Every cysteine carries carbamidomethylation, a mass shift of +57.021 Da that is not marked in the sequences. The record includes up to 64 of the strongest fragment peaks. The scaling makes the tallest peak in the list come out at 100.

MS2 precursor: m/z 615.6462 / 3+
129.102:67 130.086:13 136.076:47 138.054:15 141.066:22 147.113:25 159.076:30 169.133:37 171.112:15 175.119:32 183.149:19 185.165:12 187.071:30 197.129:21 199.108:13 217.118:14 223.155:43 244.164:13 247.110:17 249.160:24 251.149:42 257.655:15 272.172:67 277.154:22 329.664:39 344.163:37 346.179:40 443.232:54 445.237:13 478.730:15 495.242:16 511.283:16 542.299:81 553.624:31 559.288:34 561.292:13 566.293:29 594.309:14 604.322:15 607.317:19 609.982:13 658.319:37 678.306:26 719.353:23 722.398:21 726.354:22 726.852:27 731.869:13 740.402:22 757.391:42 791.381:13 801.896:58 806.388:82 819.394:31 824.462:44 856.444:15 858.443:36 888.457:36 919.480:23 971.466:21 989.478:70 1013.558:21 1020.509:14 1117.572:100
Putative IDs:
* GEPVM[Oxidation]VVPTISDEEAKK (0.90)
* KGEPVM[Oxidation]VVPTISDEEAK (0.05)
Modified residues: oxidation on M5; Error: -3.8 ppm; Explained intensity: 38%; Bonds covered: 9 of 16; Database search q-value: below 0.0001; From protein: 1-Cys peroxiredoxin (100117827, A0A7M7H1T5); Position in protein: 180-196; Taxon: Nasonia vitripennis; Order not shown by the fragments: G1-E2, P3-V4, M5-V7, E13-K16
Explained peaks, assuming the first: 147.113: y(1) | 604.322: y(5) | 719.353: y(6) | 806.388: y(7) | 919.480: y(8) | 1020.509: y(9) | 1117.572: y(10) | 559.288: y(10)²⁺ | 731.869: y(13)²⁺ | 553.624: y(15)³⁺ | 187.071: b(2) | 129.102: y(1)-H2O | 130.086: y(1)-NH3 | 159.076: a(2) | 594.309: precursor-CH4SO³⁺ | 344.163: int. PVM[Oxidation] | 346.179: int. VM[Oxidation]V | 443.232: int. PVM[Oxidation]V | 542.299: int. PVM[Oxidation]VV

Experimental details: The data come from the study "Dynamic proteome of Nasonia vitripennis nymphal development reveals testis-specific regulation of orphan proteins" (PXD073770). Source species: Nasonia vitripennis. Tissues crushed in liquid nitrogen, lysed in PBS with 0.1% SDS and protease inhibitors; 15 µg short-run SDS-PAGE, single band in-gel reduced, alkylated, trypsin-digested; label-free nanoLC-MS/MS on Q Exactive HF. The proteins had been digested by trypsin. Which instrument? Q Exactive HF.